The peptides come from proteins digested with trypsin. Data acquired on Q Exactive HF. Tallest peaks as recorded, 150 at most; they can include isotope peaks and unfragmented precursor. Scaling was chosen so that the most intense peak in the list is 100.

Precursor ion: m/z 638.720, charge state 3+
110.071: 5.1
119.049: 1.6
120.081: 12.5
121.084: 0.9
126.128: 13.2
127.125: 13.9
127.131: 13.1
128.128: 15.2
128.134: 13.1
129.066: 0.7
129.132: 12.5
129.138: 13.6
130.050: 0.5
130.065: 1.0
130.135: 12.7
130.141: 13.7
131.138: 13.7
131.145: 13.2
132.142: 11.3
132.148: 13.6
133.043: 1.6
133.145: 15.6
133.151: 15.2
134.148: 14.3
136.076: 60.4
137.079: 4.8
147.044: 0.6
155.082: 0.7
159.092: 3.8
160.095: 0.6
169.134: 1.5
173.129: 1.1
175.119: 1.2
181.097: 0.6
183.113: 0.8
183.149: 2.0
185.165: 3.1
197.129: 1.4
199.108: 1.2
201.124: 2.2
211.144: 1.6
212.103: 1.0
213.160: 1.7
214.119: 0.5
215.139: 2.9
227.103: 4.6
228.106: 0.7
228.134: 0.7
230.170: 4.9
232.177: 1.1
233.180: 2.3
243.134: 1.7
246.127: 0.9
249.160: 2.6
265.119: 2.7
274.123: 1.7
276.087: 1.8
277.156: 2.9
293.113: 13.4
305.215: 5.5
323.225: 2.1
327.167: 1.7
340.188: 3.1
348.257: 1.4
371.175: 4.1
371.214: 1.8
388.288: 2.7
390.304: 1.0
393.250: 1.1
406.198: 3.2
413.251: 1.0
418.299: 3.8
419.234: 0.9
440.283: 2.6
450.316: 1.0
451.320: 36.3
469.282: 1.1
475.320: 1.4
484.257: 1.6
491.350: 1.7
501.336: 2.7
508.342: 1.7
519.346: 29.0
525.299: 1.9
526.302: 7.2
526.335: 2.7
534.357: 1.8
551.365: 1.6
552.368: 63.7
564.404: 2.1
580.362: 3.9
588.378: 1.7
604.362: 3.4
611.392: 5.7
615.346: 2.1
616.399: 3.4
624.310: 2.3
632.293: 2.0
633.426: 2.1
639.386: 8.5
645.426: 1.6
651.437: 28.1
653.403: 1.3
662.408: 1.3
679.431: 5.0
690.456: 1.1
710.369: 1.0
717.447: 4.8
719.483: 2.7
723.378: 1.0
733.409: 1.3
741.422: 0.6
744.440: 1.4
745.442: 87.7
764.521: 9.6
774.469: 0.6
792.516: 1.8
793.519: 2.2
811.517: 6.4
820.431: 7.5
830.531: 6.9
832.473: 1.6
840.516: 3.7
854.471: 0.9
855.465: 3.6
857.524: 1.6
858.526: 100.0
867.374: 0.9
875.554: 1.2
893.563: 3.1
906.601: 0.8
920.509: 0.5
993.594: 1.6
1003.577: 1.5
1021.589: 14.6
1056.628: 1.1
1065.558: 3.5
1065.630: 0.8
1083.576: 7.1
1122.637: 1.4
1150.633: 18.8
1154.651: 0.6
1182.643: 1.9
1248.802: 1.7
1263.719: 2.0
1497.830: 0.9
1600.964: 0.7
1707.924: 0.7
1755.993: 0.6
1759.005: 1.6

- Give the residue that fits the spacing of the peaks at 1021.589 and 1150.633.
  A residue mass of 129.043, that of glutamate (E), matches the observed gap of 129.044.

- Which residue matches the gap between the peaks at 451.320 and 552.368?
  A gap of 101.048 fits threonine (T), residue mass 101.048.

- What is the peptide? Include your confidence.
  (tmtpro)-TLPELYELVTK(tmtpro), probability 0.99

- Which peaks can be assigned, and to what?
  858.526 b5, 745.442 b4, 552.368 y2, 136.076 imm. Y, 451.320 y1, 519.346 b2, 651.437 y3, 1150.633 b7, 133.145 tag reporter, 128.128 tag reporter, 133.151 tag reporter, 1021.589 b6, 134.148 tag reporter, 127.125 tag reporter, 131.138 tag reporter, 130.141 tag reporter, 132.148 tag reporter, 129.138 tag reporter, 293.113 internal YE, 126.128 tag reporter, 131.145 tag reporter, 127.131 tag reporter, 128.134 tag reporter, 130.135 tag reporter, 129.132 tag reporter, 132.142 tag reporter, 764.521 y4, 830.531 a5, 305.215 whole tag, 137.079 imm. Y 13C, 717.447 a4, 227.103 internal PE, 840.516 b5-H2O, 616.399 b3, 406.198 internal ELY, 185.165 internal LV-CO, 893.563 y5, 340.188 internal LPE, 215.139 internal EL-CO, 277.156 internal LY, 501.336 b2-H2O, 265.119 internal YE-CO, 249.160 internal LY-CO, 201.124 internal VT, 633.426 y3-H2O, 183.149 internal LP-CO, 632.293 internal PELYE, 1263.719 b8, 534.357 y2-H2O, 491.350 a2, 243.134 internal EL, 213.160 internal LV, 993.594 a6, 211.144 internal LP, 1003.577 b6-H2O, 1122.637 a7, 199.108 internal PE-CO, 875.554 y5-H2O, 173.129 internal VT-CO, 1056.628 y6, 183.113 internal VT-H2O, 228.106 internal PE 13C

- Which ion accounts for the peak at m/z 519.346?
  The peak at m/z 519.346 is b2: the first 2 residues (TL), charge 1+.

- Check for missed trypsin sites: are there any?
  Missed cleavages: none.

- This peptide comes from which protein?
  Plasma alpha-L-fucosidase (Fuca2, Q6AYS4), residues 201 to 211.